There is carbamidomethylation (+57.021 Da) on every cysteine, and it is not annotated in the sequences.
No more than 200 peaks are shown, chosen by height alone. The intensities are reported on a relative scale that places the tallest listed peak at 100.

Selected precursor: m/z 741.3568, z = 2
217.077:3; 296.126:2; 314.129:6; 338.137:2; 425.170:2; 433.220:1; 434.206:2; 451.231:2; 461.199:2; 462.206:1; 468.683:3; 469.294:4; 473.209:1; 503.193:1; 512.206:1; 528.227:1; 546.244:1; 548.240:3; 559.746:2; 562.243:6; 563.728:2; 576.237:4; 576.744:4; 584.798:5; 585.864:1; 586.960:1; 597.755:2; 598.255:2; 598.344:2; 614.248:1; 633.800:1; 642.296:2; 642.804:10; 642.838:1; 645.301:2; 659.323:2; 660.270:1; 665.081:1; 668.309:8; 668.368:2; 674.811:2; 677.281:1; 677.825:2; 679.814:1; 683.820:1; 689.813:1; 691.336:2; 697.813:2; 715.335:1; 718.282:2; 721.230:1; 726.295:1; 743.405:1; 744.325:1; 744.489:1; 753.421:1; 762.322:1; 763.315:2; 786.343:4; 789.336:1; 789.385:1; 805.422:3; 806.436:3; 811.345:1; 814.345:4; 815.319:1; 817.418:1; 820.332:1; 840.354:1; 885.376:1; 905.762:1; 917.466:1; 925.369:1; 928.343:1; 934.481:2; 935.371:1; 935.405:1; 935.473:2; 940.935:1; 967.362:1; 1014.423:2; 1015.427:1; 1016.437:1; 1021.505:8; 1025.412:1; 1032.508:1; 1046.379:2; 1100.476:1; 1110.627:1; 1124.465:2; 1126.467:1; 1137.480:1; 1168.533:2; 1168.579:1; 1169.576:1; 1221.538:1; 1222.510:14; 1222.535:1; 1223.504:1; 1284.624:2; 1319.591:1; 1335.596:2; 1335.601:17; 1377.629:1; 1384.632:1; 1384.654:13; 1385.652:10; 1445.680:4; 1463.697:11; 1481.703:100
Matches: {"PTDFSEHAEHALK": "confident, 99%"}
Formula: C65H96N18O22 | Matched intensity: 60% | Cleavages seen: 12 of 12 | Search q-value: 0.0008 | Precursor neutral mass: 1480.699 Da | Peptide ends: one end was not made by the enzyme | Order taken from the database: none
Annotated peaks: 1481.703 = parent; 1222.510 = b11; 1384.654 = y12; 1385.652 = y12 isotope; 1021.505 = y9; 668.309 = b12++; 314.129 = b3; 584.798 = y10++; 576.744 = b10++ isotope; 576.237 = b10++; 814.345 = b7; 786.343 = a7; 805.422 = y7; 548.240 = b5; 668.368 = y6; 642.296 = y11++; 1014.423 = b9; 934.481 = y8; 451.231 = int EHAL; 296.126 = b3-H2O; 461.199 = b4; 1335.596 = b12; 677.281 = b6; 1015.427 = b9 isotope; 683.820 = y12-H2O++; 885.376 = b8; 917.466 = y8-NH3; 1168.579 = y10; 1016.437 = b9 2nd isotope; 462.206 = b4 isotope; 1223.504 = b11 isotope; 633.800 = y11-NH3++; 1169.576 = y10 isotope

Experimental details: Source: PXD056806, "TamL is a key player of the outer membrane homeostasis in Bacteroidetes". The origin of the sample is Flavobacterium johnsoniae. Conditions of this sample: medium: CYE medium. Protein cleavage by trypsin. The experiment used timsTOF Pro as its mass spectrometer.